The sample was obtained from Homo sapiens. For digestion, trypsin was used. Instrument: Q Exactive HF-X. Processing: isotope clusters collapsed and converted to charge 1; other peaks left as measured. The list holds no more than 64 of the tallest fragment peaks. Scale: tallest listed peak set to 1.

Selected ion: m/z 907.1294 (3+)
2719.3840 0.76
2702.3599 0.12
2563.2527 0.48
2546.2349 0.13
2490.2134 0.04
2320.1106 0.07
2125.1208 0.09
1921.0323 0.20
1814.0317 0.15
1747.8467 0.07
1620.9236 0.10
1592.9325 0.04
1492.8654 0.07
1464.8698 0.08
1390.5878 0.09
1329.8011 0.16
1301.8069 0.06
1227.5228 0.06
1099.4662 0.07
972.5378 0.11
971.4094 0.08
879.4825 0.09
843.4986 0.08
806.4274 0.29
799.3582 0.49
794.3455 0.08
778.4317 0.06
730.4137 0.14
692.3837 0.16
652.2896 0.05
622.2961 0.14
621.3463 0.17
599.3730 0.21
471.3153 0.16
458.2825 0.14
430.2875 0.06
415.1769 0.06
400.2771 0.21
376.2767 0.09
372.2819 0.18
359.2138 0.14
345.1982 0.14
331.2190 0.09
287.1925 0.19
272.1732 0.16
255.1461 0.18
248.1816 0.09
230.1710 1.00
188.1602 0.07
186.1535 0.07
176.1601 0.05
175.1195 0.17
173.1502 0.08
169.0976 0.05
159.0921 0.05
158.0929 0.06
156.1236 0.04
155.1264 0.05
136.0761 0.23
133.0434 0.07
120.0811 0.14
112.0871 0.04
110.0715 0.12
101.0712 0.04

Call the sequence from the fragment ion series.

The precursor has m/z 907.1294 and charge 3+, which gives a neutral mass of 2718.366 Da.

From the C-terminus, the y series, with water plus one proton (19.018) as its origin:
y1 175.1195: +156.1017 = R
y2 272.1732: +97.0537 = P
y 652.2896: +380.1164 = an unread stretch
y 799.3582: +147.0686 = F
y 971.4094: +172.0512 = possibly D + G
y 1099.4662: +128.0568 = Q
y 1227.5228: +128.0566 = Q
y 1390.5878: +163.0650 = Y
y 1747.8467: +357.2589 = K(+229.16)
y 2320.1106: +572.2639 = an unread stretch
Last y ion to whole peptide (MH+): 399.26 = possibly A + V, or G + L/I, after taking off the terminal +229.16

b-ion series, N-terminus onward, starting at 1.007 (a proton):
b1 287.1925: +286.1852 = G with the terminal +229.16
b2 400.2771: +113.0846 = L/I
b3 471.3153: +71.0382 = A
b4 599.3730: +128.0577 = Q
b5 730.4137: +131.0407 = M
b6 843.4986: +113.0849 = L/I
b7 972.5378: +129.0392 = E
b8 1329.8011: +357.2633 = K(+229.16)
b9 1492.8654: +163.0643 = Y
b10 1620.9236: +128.0582 = Q
b 1921.0323: +300.1087 = possibly H + Y, or N + W
b 2125.1208: +204.0885 = possibly F + G

Across the two ladders, b 2125.1208 to the complement of y 652.2896: 57.03 = G
Across the two ladders, b 2125.1208 to the complement of y 272.1732: 323.09 = possibly C(+57.02) + Y

That gives [TMT6plex]-GLAQMLEK[TMT6plex]YQQ<gap 172.0512>FG<gap 323.09>PR; these steps do not settle the rest. Each L may be isoleucine.

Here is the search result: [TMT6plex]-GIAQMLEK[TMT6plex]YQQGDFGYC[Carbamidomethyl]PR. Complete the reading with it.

172.0512: GD, 172.048 by calculation
323.09: YC[Carbamidomethyl], 323.094 by calculation
The peptide's calculated mass is 2718.366 Da.

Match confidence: confident, 99%
Interpreted peaks: immonium Q = 101.0712 | immonium R-NH3 = 112.0871 | immonium F = 120.0811 | immonium C(cam) = 133.0434 | immonium Y = 136.0761 | y1-NH3 = 158.0929 | y1 = 175.1195 | tag ion = 230.1710 | y2-NH3 = 255.1461 | y2 = 272.1732 | b1 = 287.1925 | a2 = 372.2819 | b2 = 400.2771 | y3-NH3 = 415.1769 | b3 = 471.3153 | b4 = 599.3730 | y5 = 652.2896 | b5 = 730.4137 | int. EK[TMT6plex]YQ = 778.4317 | y6 = 799.3582 | b6 = 843.4986 | y8 = 971.4094 | b7 = 972.5378 | y9 = 1099.4662 | y10 = 1227.5228 | a8 = 1301.8069 | b8 = 1329.8011 | y11 = 1390.5878 | a9 = 1464.8698 | b9 = 1492.8654 | a10 = 1592.9325 | b10 = 1620.9236 | y12 = 1747.8467 | b13 = 1921.0323 | b15 = 2125.1208 | y17 = 2320.1106 | p = 2719.3840